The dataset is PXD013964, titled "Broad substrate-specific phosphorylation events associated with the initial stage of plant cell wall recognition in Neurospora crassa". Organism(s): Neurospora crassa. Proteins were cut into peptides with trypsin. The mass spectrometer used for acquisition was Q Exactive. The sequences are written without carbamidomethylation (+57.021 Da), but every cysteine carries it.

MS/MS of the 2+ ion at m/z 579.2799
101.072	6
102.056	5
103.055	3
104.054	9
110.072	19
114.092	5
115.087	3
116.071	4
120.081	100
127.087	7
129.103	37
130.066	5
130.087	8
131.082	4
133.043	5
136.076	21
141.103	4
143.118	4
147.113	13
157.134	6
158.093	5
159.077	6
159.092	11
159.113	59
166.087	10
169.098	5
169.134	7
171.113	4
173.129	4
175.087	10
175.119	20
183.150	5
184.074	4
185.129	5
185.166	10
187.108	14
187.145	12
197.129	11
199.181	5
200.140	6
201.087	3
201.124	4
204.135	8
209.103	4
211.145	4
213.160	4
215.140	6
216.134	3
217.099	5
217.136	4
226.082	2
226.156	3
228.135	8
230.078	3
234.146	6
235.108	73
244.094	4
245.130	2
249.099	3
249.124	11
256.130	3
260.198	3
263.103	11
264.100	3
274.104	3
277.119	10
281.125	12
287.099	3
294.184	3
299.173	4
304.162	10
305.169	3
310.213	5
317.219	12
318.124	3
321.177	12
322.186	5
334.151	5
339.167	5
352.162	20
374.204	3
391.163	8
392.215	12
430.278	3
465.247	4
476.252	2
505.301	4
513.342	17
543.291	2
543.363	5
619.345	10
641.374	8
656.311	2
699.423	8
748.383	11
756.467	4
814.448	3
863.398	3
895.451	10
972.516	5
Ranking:
- DFFENIASSK 0.99
Mass error: +4.5 ppm
Bonds covered: 8 of 9
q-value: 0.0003
Species: Neurospora crassa
Fragment matches:
102.06,immonium E
120.08,immonium F
129.10,y1-H2O
130.09,y1-NH3
147.11,y1
216.13,y2-H2O
234.15,y2
235.11,a2
263.10,b2
299.17,internal NIA
321.18,y3
374.20,y4-H2O
391.16,internal FEN
392.22,y4
505.30,y5
619.35,y6
748.38,y7
895.45,y8